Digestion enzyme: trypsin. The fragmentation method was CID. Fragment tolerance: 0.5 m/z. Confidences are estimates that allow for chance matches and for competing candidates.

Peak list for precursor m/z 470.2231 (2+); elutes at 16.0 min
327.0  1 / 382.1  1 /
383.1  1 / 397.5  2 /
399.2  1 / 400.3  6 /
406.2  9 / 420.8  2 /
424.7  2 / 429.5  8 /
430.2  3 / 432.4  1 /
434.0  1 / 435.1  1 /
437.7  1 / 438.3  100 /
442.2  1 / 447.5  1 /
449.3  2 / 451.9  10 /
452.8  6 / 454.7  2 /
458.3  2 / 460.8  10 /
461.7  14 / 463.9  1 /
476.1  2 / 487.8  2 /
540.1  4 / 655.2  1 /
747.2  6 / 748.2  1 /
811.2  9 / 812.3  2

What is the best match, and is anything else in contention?
KGVDM[Oxidation]AM[Oxidation]R
Confidence: 0.99

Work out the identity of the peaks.
400.3 = b4, 406.2 = y7++, 540.1 = y4, 747.2 = b7-H2O, 811.2 = y7, 812.3 = y7 isotope